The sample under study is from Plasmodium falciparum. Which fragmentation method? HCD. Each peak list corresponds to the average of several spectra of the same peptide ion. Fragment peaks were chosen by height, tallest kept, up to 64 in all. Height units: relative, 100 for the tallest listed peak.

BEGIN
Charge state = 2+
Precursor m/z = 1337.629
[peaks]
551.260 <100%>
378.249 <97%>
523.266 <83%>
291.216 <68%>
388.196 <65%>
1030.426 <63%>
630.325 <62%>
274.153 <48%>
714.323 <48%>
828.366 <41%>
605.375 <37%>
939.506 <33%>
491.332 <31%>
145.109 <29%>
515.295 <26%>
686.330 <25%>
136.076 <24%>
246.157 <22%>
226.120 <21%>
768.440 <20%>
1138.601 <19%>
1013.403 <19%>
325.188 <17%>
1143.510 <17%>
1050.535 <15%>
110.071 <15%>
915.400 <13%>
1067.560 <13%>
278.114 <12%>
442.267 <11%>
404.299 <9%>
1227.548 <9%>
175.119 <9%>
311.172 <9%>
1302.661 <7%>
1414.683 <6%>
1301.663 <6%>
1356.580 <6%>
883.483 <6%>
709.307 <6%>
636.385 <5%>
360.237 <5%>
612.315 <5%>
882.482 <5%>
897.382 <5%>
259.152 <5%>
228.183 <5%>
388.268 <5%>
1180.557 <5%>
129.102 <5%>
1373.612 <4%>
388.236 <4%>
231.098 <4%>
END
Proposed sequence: [iTRAQ4plex]-ENYYNSDITEYAQGNYNISK[iTRAQ4plex] [very high]
PTMs: an iTRAQ 4-plex tag on the N-terminus and an iTRAQ 4-plex tag on K20 | Molecular formula: C112[13C]6H172N28[15N]2O41 | Explained intensity: 81%
Annotated peaks: 291.216 y1, 378.249 y2, 491.332 y3, 605.375 y4, 768.440 y5, 882.482 y6, 939.506 y7, 1067.560 y8, 1138.601 y9, 1301.663 y10, 274.153 b1, 388.196 b2, 551.260 b3, 714.323 b4, 828.366 b5, 915.400 b6, 1030.426 b7, 1143.510 b8, 1373.612 b10, 360.237 y2-H2O, 1050.535 y8-NH3, 897.382 b6-H2O, 1013.403 b7-NH3, 1356.580 b10-NH3, 246.157 a1, 523.266 a3, 686.330 a4, 231.098 TE internal, 278.114 NY internal, 136.076 imm Y, 145.109 cleaved tag, 883.483 y6 M+1, 1302.661 y10 M+1